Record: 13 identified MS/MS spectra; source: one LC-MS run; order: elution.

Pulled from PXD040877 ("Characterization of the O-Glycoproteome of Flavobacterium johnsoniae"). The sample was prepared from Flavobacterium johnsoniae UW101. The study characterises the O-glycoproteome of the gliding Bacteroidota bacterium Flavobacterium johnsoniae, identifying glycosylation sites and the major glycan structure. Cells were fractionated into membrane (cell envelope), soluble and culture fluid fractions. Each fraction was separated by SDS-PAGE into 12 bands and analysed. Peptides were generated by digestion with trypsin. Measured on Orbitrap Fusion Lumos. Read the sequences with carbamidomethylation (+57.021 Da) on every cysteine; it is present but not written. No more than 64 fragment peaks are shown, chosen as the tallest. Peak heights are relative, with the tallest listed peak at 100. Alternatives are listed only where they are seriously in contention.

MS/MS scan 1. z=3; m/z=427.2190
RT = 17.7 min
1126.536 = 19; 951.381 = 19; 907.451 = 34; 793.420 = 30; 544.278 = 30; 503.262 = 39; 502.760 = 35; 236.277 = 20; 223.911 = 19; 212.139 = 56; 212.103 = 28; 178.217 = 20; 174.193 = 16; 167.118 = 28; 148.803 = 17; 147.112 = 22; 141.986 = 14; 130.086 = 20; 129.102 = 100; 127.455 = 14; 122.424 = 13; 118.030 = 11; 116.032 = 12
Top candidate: KM(+15.99)PNTERPYK
Est. probability: 90%
Fragment ions: 129.10 [y_1-H2O]; 130.09 [y_1-NH3]; 147.11 [y_1]; 212.14 [b_2-CH4SO]; 502.76 [y_8++]; 503.26 [y_8++ isotope]; 793.42 [y_6]; 907.45 [y_7]

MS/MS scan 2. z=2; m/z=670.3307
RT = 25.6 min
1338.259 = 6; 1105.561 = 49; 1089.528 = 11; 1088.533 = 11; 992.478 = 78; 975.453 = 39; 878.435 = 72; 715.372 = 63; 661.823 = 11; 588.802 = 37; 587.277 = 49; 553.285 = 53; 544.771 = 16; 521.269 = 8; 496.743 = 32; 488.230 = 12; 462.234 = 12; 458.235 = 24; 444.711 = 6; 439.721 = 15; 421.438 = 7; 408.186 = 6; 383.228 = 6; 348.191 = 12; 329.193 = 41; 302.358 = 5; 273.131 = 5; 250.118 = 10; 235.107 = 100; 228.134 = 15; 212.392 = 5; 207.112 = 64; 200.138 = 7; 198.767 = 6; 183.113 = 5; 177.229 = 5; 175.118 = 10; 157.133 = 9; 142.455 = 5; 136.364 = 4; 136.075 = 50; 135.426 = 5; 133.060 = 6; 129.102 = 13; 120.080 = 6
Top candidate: YALNYKEEGPR
Est. probability: 99%
Fragment ions: 136.08 [imm. Y]; 175.12 [y_1]; 200.14 [internal-LN-CO]; 207.11 [a_2]; 228.13 [internal-LN]; 235.11 [b_2]; 329.19 [y_3]; 348.19 [b_3]; 439.72 [y_7++]; 458.24 [y_4]; 462.23 [b_4]; 488.23 [y_8-NH3++]; 496.74 [y_8++]; 544.77 [y_9-NH3++]; 553.29 [y_9++]; 587.28 [y_5]; 588.80 [y_10++]; 661.82 [parent-NH3++]; 715.37 [y_6]; 878.44 [y_7]; 975.45 [y_8-NH3]; 992.48 [y_8]; 1088.53 [y_9-NH3]; 1089.53 [y_9-NH3 isotope]; 1105.56 [y_9]

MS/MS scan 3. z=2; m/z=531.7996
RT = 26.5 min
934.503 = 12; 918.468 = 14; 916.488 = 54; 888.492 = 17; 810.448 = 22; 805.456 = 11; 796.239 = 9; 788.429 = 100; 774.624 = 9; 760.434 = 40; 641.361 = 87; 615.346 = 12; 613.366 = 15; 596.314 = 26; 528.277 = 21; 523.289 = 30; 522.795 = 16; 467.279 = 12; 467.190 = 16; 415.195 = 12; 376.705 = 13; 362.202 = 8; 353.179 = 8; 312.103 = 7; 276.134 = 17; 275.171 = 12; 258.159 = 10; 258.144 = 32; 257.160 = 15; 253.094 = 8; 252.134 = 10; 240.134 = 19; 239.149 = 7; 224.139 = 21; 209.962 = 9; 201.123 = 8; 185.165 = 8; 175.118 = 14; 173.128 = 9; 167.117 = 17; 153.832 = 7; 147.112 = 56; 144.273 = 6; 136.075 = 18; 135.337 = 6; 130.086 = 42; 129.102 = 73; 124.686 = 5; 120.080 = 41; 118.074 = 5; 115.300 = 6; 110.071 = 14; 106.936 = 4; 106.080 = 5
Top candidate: EREILFQK
Est. probability: 98%
Fragment ions: 120.08 [imm. F]; 129.10 [y_1-H2O]; 130.09 [y_1-NH3]; 147.11 [y_1]; 257.16 [y_2-H2O]; 258.14 [y_2-NH3]; 275.17 [y_2]; 276.13 [internal-FQ]; 415.20 [b_3]; 467.28 [y_7++]; 522.80 [parent-H2O++]; 523.29 [parent-NH3++]; 528.28 [b_4]; 613.37 [a_5]; 641.36 [b_5]; 760.43 [a_6]; 788.43 [b_6]; 888.49 [a_7]; 916.49 [b_7]

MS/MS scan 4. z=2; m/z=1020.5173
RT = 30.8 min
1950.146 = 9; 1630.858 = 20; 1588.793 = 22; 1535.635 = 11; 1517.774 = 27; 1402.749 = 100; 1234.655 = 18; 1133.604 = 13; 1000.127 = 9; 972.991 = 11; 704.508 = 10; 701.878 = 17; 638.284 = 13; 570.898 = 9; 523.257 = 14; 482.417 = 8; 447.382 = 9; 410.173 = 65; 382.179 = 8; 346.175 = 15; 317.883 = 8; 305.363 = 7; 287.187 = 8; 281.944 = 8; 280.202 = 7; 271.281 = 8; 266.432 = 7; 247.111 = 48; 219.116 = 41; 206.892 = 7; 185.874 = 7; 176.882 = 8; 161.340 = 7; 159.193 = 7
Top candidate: M(+15.99)VYIDPATGQETGSSVIKK
Est. probability: 90%
Fragment ions: 219.12 [a_2]; 247.11 [b_2]; 346.18 [b_3-CH4SO]; 382.18 [a_3]; 410.17 [b_3]; 523.26 [b_4]; 638.28 [b_5]; 701.88 [y_14++]; 1133.60 [y_11]; 1234.66 [y_12]; 1402.75 [y_14]; 1517.77 [y_15]; 1630.86 [y_16]

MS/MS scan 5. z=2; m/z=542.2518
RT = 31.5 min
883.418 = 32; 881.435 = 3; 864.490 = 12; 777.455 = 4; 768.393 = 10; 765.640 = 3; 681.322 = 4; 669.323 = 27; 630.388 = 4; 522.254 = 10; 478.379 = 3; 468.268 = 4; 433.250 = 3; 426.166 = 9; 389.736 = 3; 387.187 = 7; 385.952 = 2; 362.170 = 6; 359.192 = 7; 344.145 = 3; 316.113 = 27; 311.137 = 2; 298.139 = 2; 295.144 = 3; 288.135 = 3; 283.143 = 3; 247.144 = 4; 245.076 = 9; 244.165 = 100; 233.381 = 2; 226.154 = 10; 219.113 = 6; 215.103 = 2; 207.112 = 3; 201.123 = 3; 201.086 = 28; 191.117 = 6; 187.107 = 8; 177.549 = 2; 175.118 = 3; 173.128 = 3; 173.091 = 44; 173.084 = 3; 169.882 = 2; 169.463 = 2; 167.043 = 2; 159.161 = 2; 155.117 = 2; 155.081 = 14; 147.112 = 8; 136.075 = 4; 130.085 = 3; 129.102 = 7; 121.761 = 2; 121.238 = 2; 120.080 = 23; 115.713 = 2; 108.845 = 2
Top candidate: AEDVFYDPK
Est. probability: 99%
Fragment ions: 120.08 [imm. F]; 129.10 [y_1-H2O]; 130.09 [y_1-NH3]; 136.08 [imm. Y]; 147.11 [y_1]; 173.09 [a_2]; 187.11 [internal-DV-CO]; 201.09 [b_2]; 215.10 [internal-DV]; 226.15 [y_2-H2O]; 244.17 [y_2]; 245.08 [internal-ED]; 247.14 [internal-VF]; 283.14 [internal-FY-CO]; 311.14 [internal-FY]; 316.11 [b_3]; 344.15 [internal-EDV]; 359.19 [y_3]; 362.17 [internal-DVF]; 426.17 [internal-FYD]; 522.25 [y_4]; 669.32 [y_5]; 768.39 [y_6]; 883.42 [y_7]
Further peaks fit a co-eluting peptide: FASFIDKVR, charge 2, m/z 541.80; its peaks: 175.12 [y_1]; 219.11 [b_2]; 630.39 [y_5]; 681.32 [b_6]; 777.46 [y_6]; 864.49 [y_7]

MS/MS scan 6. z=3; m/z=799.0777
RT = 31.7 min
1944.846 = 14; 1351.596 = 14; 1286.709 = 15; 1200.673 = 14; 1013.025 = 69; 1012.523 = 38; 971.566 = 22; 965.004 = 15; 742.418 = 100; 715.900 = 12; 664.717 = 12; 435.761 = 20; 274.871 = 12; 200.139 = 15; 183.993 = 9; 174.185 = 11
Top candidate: GDAKPDKFSYSDLTKPLTQQR
Est. probability: 90%
Fragment ions: 200.14 [internal-AK]; 435.76 [y_7++]; 742.42 [y_6]; 971.57 [y_8]; 1012.52 [y_17++]; 1013.03 [y_17++ isotope]; 1286.71 [y_11]

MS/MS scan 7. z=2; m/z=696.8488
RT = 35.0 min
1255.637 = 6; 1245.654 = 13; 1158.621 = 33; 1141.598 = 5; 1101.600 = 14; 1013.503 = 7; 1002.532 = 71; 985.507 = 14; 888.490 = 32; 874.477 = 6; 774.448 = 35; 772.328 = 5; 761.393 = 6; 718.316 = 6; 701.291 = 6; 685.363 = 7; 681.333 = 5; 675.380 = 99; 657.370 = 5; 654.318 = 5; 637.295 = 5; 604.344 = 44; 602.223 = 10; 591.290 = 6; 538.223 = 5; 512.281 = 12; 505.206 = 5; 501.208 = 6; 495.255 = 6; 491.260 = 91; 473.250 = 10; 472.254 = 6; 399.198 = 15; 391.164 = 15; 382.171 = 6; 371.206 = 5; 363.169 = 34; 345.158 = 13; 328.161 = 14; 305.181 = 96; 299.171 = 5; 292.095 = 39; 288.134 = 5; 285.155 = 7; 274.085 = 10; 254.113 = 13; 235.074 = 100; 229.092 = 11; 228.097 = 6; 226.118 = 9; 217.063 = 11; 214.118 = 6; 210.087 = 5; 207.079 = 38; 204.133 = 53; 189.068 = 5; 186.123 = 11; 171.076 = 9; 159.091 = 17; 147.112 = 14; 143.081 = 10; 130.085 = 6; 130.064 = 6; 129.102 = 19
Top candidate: M(+15.99)SGVNNVALWTGK
Est. probability: 99%
Fragment ions: 129.10 [y_1-H2O]; 130.09 [y_1-NH3]; 147.11 [y_1]; 159.09 [imm. W]; 171.08 [b_2-CH4SO]; 186.12 [y_2-H2O]; 204.13 [y_2]; 207.08 [a_2]; 214.12 [internal-VN]; 217.06 [b_2-H2O]; 228.10 [b_3-CH4SO]; 229.09 [internal-NN]; 235.07 [b_2]; 274.09 [b_3-H2O]; 285.16 [internal-NVA]; 288.13 [internal-WT]; 292.10 [b_3]; 305.18 [y_3]; 328.16 [internal-VNN]; 363.17 [a_4]; 371.21 [internal-ALW]; 391.16 [b_4]; 399.20 [internal-NNVA]; 472.25 [internal-ALWT]; 473.25 [y_4-H2O]; 491.26 [y_4]; 505.21 [b_5]; 602.22 [b_6-NH3]; 604.34 [y_5]; 654.32 [b_7-CH4SO]; 657.37 [y_6-H2O]; 675.38 [y_6]; 701.29 [b_7-NH3]; 718.32 [b_7]; 772.33 [b_8-NH3]; 774.45 [y_7]; 888.49 [y_8]; 985.51 [y_9-NH3]; 1002.53 [y_9]; 1101.60 [y_10]; 1141.60 [y_11-NH3]; 1158.62 [y_11]; 1245.65 [y_12]

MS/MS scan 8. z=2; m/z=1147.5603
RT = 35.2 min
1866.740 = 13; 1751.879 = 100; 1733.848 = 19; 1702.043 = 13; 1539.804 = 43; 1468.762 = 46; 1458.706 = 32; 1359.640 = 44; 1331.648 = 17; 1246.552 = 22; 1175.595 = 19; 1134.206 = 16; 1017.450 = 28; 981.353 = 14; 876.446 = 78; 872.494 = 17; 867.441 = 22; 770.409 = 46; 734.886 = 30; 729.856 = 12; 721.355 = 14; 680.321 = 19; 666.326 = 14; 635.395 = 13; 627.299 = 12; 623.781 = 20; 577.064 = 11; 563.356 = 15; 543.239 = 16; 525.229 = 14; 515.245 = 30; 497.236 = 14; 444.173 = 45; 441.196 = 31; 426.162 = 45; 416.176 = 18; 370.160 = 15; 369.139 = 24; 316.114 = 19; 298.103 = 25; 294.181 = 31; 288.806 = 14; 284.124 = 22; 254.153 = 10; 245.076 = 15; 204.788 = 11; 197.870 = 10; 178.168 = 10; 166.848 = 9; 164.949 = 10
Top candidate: EDAAGVPDAPSHFQHTAGLVFK
Est. probability: 90%
Fragment ions: 245.08 [b_2]; 284.12 [internal-PDA]; 294.18 [y_2]; 298.10 [b_3-H2O]; 316.11 [b_3]; 369.14 [b_4-H2O]; 416.18 [a_5]; 426.16 [b_5-H2O]; 444.17 [b_5]; 515.25 [a_6]; 525.23 [b_6-H2O]; 543.24 [b_6]; 563.36 [y_5]; 734.89 [y_13++]; 770.41 [y_14++]; 867.44 [y_16-H2O++]; 872.49 [y_8]; 876.45 [y_16++]; 1468.76 [y_13]; 1539.80 [y_14]; 1751.88 [y_16]

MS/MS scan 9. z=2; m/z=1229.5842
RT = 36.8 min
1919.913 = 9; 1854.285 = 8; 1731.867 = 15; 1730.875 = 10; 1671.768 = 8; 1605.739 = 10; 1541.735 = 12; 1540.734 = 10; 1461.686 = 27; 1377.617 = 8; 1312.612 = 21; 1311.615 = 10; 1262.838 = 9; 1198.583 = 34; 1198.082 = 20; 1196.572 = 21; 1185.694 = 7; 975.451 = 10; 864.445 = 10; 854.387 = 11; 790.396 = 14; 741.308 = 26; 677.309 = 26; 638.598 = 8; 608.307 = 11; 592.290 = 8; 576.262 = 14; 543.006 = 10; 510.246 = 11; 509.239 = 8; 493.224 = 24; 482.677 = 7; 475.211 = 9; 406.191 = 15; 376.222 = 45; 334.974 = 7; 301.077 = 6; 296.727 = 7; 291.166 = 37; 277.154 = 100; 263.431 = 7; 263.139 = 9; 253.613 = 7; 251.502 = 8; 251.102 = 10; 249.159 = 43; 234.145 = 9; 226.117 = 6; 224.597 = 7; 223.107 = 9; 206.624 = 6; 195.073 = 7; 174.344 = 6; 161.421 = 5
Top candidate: LYVVSYETKDGSYVITM(+15.99)SDGSK
Est. probability: 90%
Fragment ions: 223.11 [internal-SY-CO]; 234.15 [y_2]; 249.16 [a_2]; 251.10 [internal-SY]; 263.14 [internal-YV]; 277.15 [b_2]; 291.17 [y_3]; 376.22 [b_3]; 406.19 [y_4]; 475.21 [y_5-H2O]; 493.22 [y_5]; 576.26 [y_6-CH4SO]; 677.31 [y_7-CH4SO]; 741.31 [y_7]; 790.40 [y_8-CH4SO]; 854.39 [y_8]; 1196.57 [y_12-CH4SO]

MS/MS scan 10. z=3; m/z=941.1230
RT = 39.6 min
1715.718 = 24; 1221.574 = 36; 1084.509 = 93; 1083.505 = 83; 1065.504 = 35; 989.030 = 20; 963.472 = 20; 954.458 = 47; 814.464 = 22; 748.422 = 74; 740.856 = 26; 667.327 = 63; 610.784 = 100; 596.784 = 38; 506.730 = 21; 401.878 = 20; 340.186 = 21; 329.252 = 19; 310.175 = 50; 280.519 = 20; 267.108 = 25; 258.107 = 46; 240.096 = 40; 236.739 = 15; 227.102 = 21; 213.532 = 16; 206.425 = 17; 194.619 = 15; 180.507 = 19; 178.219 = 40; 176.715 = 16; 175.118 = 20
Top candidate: EQIPTRNDEHLFLYSDDPELVYK
Est. probability: 90%
Fragment ions: 227.10 [internal-PE]; 240.10 [b_2-H2O]; 258.11 [b_2]; 267.11 [internal-EH]; 310.18 [y_2]; 340.19 [internal-PEL]; 610.78 [b_10++]; 667.33 [b_11++]; 740.86 [b_12++]; 748.42 [y_6]; 954.46 [b_8]; 1065.50 [y_9]; 1083.51 [b_9]; 1084.51 [b_9 isotope]

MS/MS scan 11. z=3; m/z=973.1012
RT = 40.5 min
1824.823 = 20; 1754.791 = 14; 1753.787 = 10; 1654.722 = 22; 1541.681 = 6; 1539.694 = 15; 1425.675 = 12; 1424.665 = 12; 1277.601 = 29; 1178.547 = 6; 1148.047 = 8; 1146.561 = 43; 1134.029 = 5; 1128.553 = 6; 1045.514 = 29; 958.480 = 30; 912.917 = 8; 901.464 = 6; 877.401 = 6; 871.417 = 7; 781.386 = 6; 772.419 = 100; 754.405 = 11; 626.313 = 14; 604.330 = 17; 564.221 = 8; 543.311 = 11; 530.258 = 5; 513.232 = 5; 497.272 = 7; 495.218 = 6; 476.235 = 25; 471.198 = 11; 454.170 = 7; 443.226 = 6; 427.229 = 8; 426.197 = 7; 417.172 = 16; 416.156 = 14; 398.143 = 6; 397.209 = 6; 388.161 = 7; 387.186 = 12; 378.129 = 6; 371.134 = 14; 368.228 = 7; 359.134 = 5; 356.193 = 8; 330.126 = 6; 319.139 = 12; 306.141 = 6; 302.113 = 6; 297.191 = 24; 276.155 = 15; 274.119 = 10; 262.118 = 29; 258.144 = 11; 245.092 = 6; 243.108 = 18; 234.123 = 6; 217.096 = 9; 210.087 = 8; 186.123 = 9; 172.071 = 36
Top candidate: GNFNMSSNQLAVDDFMTSGEPAKAEEK
Est. probability: 99%
Fragment ions: 172.07 [b_2]; 234.12 [internal-NF-CO]; 243.11 [internal-NQ]; 258.14 [y_2-H2O]; 262.12 [internal-NF]; 276.16 [y_2]; 297.19 [internal-PAK]; 302.11 [b_3-NH3]; 319.14 [b_3]; 330.13 [internal-VDD]; 356.19 [internal-NQL]; 368.23 [internal-PAKA]; 378.13 [internal-DDF]; 387.19 [y_3-H2O]; 416.16 [b_4-NH3]; 417.17 [internal-SSNQ]; 427.23 [internal-NQLA]; 443.23 [internal-SNQL]; 476.24 [y_4]; 497.27 [internal-PAKAE]; 564.22 [b_5]; 604.33 [y_5]; 626.31 [internal-PAKAEE]; 754.41 [y_7-H2O]; 772.42 [y_7]; 877.40 [y_16++]; 901.46 [y_8]; 912.92 [y_17++]; 958.48 [y_9]; 1045.51 [y_10]; 1128.55 [y_11-H2O]; 1134.03 [y_21++]; 1146.56 [y_11]; 1277.60 [y_12]; 1424.67 [y_13]; 1425.68 [y_13 isotope]; 1539.69 [y_14]; 1654.72 [y_15]; 1753.79 [y_16]; 1754.79 [y_16 isotope]; 1824.82 [y_17]

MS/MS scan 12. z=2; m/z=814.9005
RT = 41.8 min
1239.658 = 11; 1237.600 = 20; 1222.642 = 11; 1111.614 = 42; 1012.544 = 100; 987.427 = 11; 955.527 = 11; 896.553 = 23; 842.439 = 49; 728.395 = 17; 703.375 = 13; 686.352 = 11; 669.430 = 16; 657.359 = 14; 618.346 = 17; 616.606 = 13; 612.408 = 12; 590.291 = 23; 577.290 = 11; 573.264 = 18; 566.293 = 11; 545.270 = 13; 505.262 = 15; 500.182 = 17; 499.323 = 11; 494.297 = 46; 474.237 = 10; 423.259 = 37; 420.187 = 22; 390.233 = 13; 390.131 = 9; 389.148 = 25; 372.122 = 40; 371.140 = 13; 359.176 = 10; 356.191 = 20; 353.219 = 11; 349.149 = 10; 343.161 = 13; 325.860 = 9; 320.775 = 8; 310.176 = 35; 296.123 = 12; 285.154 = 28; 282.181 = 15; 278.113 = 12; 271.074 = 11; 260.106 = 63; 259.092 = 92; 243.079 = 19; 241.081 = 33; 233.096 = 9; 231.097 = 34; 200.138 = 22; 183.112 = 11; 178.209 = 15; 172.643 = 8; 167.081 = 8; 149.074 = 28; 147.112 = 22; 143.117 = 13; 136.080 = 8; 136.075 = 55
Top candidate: EEMQVGINAYALYK
Est. probability: 99%
Fragment ions: 136.08 [imm. Y]; 147.11 [y_1]; 231.10 [a_2]; 241.08 [b_2-H2O]; 259.09 [b_2]; 260.11 [internal-MQ]; 285.15 [internal-QVG]; 310.18 [y_2]; 349.15 [internal-NAY]; 356.19 [internal-GINA]; 359.18 [internal-MQV]; 371.14 [internal-EMQ-H2O]; 372.12 [b_3-H2O]; 389.15 [internal-EMQ]; 390.13 [b_3]; 420.19 [internal-NAYA]; 423.26 [y_3]; 494.30 [y_4]; 500.18 [b_4-H2O]; 657.36 [y_5]; 728.40 [y_6]; 842.44 [y_7]; 955.53 [y_8]; 1012.54 [y_9]; 1111.61 [y_10]; 1222.64 [y_11-NH3]
Further peaks fit a co-eluting peptide: KAVSLIGINYFNYDQVIDKDK, charge 3, m/z 815.10; its peaks: 200.14 [b_2]; 390.23 [y_3]; 499.32 [b_5]; 505.26 [y_4]; 612.41 [b_6]; 618.35 [y_5]; 669.43 [b_7]; 896.55 [b_9]; 1237.60 [y_10]

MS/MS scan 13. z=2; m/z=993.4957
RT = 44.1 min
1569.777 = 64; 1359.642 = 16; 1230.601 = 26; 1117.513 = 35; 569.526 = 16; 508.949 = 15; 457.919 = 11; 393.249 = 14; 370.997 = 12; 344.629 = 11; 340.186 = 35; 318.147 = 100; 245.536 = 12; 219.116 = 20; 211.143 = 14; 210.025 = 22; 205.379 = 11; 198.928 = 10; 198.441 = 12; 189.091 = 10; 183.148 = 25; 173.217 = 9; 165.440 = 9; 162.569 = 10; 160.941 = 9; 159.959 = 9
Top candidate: VAM(+15.99)VPIEIGGSSGTDYFVK
Est. probability: 90%
Fragment ions: 183.15 [internal-PI-CO]; 211.14 [internal-PI]; 318.15 [b_3]; 340.19 [internal-PIE]; 393.25 [y_3]; 1117.51 [y_11]; 1230.60 [y_12]; 1359.64 [y_13]; 1569.78 [y_15]